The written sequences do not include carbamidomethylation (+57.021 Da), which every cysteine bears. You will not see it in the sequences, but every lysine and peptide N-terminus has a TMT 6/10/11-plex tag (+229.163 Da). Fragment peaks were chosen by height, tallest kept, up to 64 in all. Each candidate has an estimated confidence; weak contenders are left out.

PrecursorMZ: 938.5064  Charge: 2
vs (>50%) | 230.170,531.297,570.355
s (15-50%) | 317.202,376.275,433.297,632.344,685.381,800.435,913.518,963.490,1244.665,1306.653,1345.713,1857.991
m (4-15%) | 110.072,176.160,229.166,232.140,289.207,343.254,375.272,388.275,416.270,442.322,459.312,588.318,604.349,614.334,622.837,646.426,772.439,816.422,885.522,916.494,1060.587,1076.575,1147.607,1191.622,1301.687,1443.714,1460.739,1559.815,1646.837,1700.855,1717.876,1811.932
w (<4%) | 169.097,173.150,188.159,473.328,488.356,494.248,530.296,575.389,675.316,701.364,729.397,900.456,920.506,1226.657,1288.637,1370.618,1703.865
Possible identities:
* SVDTPAIFMDHGK [0.99]
Precursor error: +0.9 ppm | Bond coverage: 12 of 12 | Neutral mass: 1874.998 Da | Residues the ladder does not order: none
Interpreted peaks: 376.275: y1, 433.297: y2, 570.355: y3, 685.381: y4, 816.422: y5, 963.490: y6, 1076.575: y7, 1147.607: y8, 1244.665: y9, 622.837: y9++, 1345.713: y10, 1460.739: y11, 1559.815: y12, 317.202: b1, 416.270: b2, 531.297: b3, 632.344: b4, 729.397: b5, 800.435: b6, 913.518: b7, 1060.587: b8, 1191.622: b9, 1306.653: b10, 1443.714: b11, 1226.657: y9-H2O, 614.334: b4-H2O, 1288.637: b10-H2O, 289.207: a1, 388.275: a2, 604.349: a4, 772.439: a6, 885.522: a7, 169.097: int PA, 675.316: int PAIFMD, 110.072: H immonium, 230.170: cleaved tag

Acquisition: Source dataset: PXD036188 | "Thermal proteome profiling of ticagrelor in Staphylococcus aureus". Organism of origin: Staphylococcus aureus. Digest: trypsin. Acquisition instrument: Q Exactive.